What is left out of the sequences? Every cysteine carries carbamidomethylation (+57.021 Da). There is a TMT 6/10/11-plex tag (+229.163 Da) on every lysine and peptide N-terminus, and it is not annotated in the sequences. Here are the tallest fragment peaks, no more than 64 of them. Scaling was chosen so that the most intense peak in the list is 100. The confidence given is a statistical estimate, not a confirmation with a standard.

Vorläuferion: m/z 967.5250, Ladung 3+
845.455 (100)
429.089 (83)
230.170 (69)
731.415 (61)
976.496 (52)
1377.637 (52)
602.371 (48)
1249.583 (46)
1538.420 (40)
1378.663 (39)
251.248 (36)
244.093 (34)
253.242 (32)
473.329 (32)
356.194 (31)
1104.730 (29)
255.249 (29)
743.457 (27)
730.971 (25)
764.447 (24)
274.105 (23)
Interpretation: SVSVENMSADQVAAALQNLAQAKP
How sure: high
Modifications: only the fixed ones
Formula: C118[13C]8H212N32[15N]2O41S
Calculated mass: 2899.5479 Da
Error: +1.8 ppm
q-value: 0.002
Protein's organism: Cyprinodon variegatus
Annotated peaks:
  230.170 cleaved tag
  244.093 internal-EN
  274.105 internal-SAD
  356.194 internal-LQN
  473.329 y2+
  602.371 b4+
  731.415 b5+
  743.457 y5+
  845.455 b6+
  976.496 b7+
  1249.583 b10+
  1377.637 b11+

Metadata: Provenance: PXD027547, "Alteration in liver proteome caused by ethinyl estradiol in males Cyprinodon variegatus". Sample origin: Cyprinodon variegatus. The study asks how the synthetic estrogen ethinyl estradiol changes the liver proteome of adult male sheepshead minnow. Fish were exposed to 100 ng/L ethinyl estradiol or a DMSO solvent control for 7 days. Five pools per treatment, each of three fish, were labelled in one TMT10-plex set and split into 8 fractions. Conditions of this sample: run type: fraction series; material: liver; sex: male; TMT mix: 5 ethinyl estradiol 100 ng/L pools and 5 solvent control (DMSO) pools; time: 7 days exposure. The sample was digested using trypsin. The peptides were measured on LTQ Orbitrap Elite.